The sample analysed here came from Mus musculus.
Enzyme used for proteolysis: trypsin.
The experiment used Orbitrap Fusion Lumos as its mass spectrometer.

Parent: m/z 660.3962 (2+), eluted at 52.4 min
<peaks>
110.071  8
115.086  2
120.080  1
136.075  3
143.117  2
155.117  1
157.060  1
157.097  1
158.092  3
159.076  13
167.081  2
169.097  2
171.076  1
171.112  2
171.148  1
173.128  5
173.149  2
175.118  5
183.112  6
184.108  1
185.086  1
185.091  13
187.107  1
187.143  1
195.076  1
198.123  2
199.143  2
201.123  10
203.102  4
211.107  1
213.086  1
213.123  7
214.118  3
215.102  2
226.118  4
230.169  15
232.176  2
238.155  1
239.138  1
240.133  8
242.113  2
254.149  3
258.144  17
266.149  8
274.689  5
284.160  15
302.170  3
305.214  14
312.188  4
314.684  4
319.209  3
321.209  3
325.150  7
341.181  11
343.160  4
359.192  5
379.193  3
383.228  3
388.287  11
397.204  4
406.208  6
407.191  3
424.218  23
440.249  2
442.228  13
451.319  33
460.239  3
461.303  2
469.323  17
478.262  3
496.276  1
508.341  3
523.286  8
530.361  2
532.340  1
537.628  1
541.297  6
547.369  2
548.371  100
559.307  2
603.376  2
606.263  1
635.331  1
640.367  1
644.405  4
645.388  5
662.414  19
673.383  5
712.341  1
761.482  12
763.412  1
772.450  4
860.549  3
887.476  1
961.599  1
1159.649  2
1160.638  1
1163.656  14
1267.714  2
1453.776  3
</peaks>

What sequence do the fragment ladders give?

The precursor's neutral mass is 1318.778 Da, given m/z 660.3962 and charge 2+.

y series (read from the C-terminus; start 19.018, water plus a proton):
y1 451.319: +432.301 = K(+304.21)
y2 548.371: +97.052 = P
y3 662.414: +114.043 = N
y4 761.482: +99.068 = V
y5 860.549: +99.067 = V
y6 961.599: +101.050 = T
The gap from the last y ion to the whole peptide (MH+) is 358.19, which corresponds to residues not identified by this step

The b ladder begins at 1.007 (a proton) and is read from the N-terminus:
b2 159.076: +158.069 = possibly A + S, or G + T (order not shown)
b3 258.144: +99.068 = V
b4 359.192: +101.048 = T
b5 460.239: +101.047 = T
b6 559.307: +99.068 = V

Result: [158.069]VTTVVNPK[TMTpro], incomplete where a mass is shown.

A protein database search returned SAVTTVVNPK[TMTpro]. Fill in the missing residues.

SA accounts for the 158.069 gap (calc. 158.069).
Whole peptide: calculated 1318.778 Da, measured 1318.778.

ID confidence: high
Assigned peaks: y1+ 451.319, y2+ 548.371, y3+ 662.414, y4+ 761.482, y5+ 860.549, y6+ 961.599, b2+ 159.076, b3+ 258.144, b4+ 359.192, b5+ 460.239, b6+ 559.307, y2-H2O+ 530.361, y3-H2O+ 644.405, y3-NH3+ 645.388, b3-H2O+ 240.133, b4-H2O+ 341.181, b5-H2O+ 442.228, b6-H2O+ 541.297, b7-H2O+ 640.367, int. AV-CO 143.117, int. AV 171.112, int. VV-CO 171.148, int. VT-CO 173.128, int. VT-H2O 183.112, int. TT-H2O 185.091, int. VV 199.143, int. VT 201.123, int. TT 203.102, int. VN 214.118, int. VTT-H2O 284.160, int. VTT 302.170, cleaved tag 305.214